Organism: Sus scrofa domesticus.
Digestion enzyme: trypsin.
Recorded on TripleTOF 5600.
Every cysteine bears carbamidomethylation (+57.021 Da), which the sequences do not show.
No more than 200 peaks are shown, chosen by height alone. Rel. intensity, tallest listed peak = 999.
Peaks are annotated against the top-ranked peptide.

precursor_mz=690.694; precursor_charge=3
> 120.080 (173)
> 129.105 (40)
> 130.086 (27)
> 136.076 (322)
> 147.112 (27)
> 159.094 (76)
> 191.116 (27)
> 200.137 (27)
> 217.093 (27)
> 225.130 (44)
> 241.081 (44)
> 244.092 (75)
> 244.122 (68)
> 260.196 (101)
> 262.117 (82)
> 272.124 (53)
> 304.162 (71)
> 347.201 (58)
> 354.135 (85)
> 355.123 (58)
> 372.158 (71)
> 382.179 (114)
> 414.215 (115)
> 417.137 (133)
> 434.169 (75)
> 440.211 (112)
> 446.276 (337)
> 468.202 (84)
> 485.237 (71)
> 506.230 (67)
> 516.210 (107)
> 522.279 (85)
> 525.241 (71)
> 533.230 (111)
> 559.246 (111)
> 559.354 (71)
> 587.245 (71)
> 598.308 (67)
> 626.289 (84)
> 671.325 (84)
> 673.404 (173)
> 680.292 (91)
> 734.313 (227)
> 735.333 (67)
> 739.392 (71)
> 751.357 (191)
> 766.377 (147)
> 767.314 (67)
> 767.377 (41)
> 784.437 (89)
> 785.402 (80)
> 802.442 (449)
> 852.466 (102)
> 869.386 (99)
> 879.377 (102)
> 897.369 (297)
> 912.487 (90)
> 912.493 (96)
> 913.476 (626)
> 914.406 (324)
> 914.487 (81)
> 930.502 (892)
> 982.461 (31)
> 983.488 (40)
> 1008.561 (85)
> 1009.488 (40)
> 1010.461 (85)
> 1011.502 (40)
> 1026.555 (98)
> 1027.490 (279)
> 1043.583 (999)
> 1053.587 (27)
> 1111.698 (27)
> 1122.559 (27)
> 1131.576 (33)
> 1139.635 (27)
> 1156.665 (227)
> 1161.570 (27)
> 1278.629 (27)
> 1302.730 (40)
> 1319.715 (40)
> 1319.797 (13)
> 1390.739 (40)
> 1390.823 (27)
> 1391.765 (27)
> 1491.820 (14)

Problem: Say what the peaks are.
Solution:
1043.583: y8
930.502: y7
913.476: y7-NH3
802.442: y6
446.276: y3
914.406: b8
136.076: Y immonium
897.369: b8-NH3
1027.490: b9
734.313: b7-NH3
1156.665: y9
673.404: y5
120.080: F immonium
417.137: b4-NH3
533.230: b5
516.210: b5-NH3
260.196: y2
1026.555: y8-NH3
912.493: y7-H2O
680.292: b6
784.437: y6-H2O
1010.461: b9-NH3
262.117: b2
914.487: y7-NH3 13C
785.402: y6-NH3
159.094: W immonium
434.169: b4
244.092: internal-EN
304.162: internal-GVF
485.237: internal-IQEN
559.354: y4
272.124: internal-DGV
1009.488: b9-H2O
1302.730: y10-NH3
1319.715: y10
1390.739: y11
130.086: y1-NH3
147.112: y1
1122.559: b10-H2O
1139.635: y9-NH3

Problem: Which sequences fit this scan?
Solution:
- FNDGVFAYIIQENLWLK, secure

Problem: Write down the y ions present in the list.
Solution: y1, y2, y3, y4, y5, y6, y7, y8, y9, y10 and y11.